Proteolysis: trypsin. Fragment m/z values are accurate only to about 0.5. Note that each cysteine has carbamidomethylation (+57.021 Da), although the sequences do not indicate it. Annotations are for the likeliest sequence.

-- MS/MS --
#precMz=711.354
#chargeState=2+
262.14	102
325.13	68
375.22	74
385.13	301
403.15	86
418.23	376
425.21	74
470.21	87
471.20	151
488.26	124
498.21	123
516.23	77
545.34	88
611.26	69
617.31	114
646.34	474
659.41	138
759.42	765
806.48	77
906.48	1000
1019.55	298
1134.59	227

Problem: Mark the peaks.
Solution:
m/z 375.22: a4
m/z 385.13: b4-H2O
m/z 403.15: b4
m/z 418.23: y4
m/z 488.26: a5
m/z 498.21: b5-H2O
m/z 516.23: b5
m/z 646.34: y5
m/z 759.42: y6
m/z 906.48: y7
m/z 1019.55: y8
m/z 1134.59: y9

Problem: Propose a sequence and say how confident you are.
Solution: EGTDLFLK[Succinyl]SGVR [fairly high]

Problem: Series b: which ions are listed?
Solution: b4 and b5.

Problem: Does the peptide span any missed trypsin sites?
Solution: Zero missed sites.

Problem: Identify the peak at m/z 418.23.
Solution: Ion: y4. m/z: 418.23. Corresponds to the last 4 residues (SGVR), charge 1+.

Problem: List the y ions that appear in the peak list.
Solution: y4, y5, y6, y7, y8 and y9.